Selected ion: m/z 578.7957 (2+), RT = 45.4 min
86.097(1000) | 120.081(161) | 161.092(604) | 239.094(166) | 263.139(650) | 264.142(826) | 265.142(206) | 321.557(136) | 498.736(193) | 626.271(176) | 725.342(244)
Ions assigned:
| m/z | ion |
|---|---|
| 86.097 | immonium L/I |
| 161.092 | y2 |
| 626.271 | b6 |
| 725.342 | b7 |
Best hit: APEAEQVLSAAA (highly likely)
Molecular formula: C49H81N13O19
Monoisotopic mass: 1155.5772 Da
Share of listed intensity explained: 46%
Bonds covered: 3 of 11
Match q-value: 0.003
Order not fixed by the main ion series: A1-Q6, L8-A10

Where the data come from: Biological source: Saccharomyces cerevisiae. Enzyme used for proteolysis: trypsin. Note that the data were acquired on Q Exactive with HCD fragmentation.